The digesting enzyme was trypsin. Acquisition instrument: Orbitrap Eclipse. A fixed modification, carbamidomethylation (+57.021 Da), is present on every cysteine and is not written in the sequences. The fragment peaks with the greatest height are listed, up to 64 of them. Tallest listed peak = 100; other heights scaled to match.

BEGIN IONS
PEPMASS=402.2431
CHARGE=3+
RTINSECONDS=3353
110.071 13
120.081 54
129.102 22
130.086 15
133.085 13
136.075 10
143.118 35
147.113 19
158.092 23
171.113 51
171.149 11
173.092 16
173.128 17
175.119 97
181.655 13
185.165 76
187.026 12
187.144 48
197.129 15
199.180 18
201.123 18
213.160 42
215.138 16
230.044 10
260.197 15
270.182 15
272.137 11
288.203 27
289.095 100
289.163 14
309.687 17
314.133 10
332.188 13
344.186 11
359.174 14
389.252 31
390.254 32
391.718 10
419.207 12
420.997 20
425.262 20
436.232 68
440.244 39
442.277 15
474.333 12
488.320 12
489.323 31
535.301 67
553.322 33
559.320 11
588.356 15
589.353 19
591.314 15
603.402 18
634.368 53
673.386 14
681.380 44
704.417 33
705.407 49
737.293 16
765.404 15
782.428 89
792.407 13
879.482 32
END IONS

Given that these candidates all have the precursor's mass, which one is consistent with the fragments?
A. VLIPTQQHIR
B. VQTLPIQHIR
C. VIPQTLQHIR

A - VLIPTQQHIR. Match counts for b and y ions: 10 for A, 4 for B and 5 for C.

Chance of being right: 0.99
Ions assigned:
* 110.071 = imm. H
* 158.092 = y1-NH3
* 175.119 = y1
* 185.165 = a2
* 213.160 = b2
* 288.203 = y2
* 391.718 = y6²⁺
* 425.262 = y3
* 440.244 = y7²⁺
* 553.322 = y4
* 681.380 = y5
* 765.404 = y6-NH3
* 782.428 = y6
* 879.482 = y7
Probable co-eluting peptide: VAVVFGGR/2 at m/z 402.74, with b2 171.113, b3 270.182, y3 289.163, y4 436.232, y5 535.301, y6 634.368, y7 705.407